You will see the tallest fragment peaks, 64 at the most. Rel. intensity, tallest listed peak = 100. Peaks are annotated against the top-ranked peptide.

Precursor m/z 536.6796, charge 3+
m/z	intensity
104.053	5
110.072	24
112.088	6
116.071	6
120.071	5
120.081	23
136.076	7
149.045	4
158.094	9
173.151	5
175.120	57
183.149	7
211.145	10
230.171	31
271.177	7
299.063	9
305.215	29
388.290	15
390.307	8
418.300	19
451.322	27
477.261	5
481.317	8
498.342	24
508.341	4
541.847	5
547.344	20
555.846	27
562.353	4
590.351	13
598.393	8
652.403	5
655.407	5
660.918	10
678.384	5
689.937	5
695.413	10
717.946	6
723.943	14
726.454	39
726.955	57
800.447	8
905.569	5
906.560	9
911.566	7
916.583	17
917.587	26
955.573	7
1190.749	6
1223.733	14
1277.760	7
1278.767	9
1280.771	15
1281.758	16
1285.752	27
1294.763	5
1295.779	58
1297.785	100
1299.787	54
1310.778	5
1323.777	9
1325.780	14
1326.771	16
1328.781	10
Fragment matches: y1 175.12, y4 498.34, b1 418.30, b2 547.34, b3 678.38, b4++ 555.85, b6++ 660.92, y1-NH3 158.09, y2-NH3 271.18, y4-NH3 481.32, b6-NH3++ 652.40, a1 390.31, M immonium 104.05, R-NH3 immonium 112.09, intact tag 305.22
Ranked matches:
#1 [+304.2071]-LEMK[+304.2071]PLLR - confident
Modified residues: a TMTpro tag on the N-terminus and a TMTpro tag on K4
Chemical formula: C61[13C]14H132N14[15N]4O17S
Monoisotopic mass: 1607.0090 Da
Explained intensity: 23%
Bond coverage: 6 of 7
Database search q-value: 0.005

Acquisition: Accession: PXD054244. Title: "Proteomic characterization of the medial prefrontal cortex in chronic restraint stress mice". Sample origin: Mus musculus. Sample conditions: material: medial prefrontal cortex. Digestion protease: trypsin. Instrument | Orbitrap Fusion Lumos.